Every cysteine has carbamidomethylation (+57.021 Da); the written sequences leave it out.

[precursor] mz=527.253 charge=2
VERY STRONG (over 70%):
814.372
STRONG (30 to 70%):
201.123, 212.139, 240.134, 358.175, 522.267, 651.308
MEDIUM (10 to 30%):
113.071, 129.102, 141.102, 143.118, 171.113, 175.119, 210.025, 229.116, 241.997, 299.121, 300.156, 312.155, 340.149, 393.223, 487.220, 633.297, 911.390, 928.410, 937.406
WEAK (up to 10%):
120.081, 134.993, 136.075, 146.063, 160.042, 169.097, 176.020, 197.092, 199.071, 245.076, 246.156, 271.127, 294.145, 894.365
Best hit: [+26.0157]-VNYEEFAR
Est. probability: 0.85
Other candidates: n/a
Theoretical neutral mass: 1052.4927 Da | Share of listed intensity explained: 53% | Backbone bonds with an ion: 7 of 7 | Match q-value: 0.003 | Protein match: Calmodulin-like protein 5 (CALML5, Q9NZT1) | Species: Homo sapiens | Observed mass: 1052.491 Da
Annotated peaks: 120.08 immonium F; 136.08 immonium Y; 175.12 y1; 212.14 a2; 240.13 b2; 246.16 y2; 393.22 y3; 522.27 y4; 633.30 y5-H2O; 651.31 y5; 814.37 y6; 911.39 y7-NH3; 928.41 y7

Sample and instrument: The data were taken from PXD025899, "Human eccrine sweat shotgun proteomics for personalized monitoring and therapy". organism=Homo sapiens. Experimental condition: material: eccrine sweat; clinical group: healthy. Proteolysis: trypsin. The spectra were recorded on Q Exactive Plus. Processing: isotope clusters collapsed and converted to charge 1; other peaks left as measured.